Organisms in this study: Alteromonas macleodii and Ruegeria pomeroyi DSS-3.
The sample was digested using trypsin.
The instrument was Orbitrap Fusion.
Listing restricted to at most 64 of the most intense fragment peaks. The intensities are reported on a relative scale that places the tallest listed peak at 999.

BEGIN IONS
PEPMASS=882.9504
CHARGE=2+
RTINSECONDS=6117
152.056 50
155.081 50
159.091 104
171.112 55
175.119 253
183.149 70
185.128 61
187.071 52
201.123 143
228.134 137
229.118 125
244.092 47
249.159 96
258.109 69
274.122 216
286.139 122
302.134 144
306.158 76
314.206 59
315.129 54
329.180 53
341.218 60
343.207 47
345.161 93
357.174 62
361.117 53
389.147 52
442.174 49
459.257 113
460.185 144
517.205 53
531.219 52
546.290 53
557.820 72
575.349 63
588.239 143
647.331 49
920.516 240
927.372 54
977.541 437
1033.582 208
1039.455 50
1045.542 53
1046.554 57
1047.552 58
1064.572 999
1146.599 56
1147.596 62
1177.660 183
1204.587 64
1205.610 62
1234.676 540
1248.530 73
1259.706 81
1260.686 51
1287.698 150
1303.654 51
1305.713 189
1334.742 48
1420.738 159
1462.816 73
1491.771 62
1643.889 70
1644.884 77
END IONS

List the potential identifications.
ACVADAGISGPFTTSLVR [98%]

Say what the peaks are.
internal GP: 155.08
internal VA: 171.11
y1: 175.12
internal AD: 187.07
internal IS: 201.12
internal DAG: 244.09
internal ADA: 258.11
b3: 274.12
internal VAD: 286.14
internal ADAG: 315.13
internal AGIS: 329.18
b4: 345.16
internal VADA: 357.17
internal CVAD: 389.15
b5-H2O: 442.17
b5: 460.19
b6: 531.22
y5: 575.35
b7: 588.24
y8: 920.52
y9: 977.54
y10-H2O: 1046.55
y10-NH3: 1047.55
y10: 1064.57
y11: 1177.66
y12: 1234.68
y13-H2O: 1287.70
y13: 1305.71
y14: 1420.74
y15: 1491.77

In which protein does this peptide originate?
Lipoprotein (SPO0360a, V5UZ01, Ruegeria pomeroyi), residues 43 to 60.

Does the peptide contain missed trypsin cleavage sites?
No missed cleavages.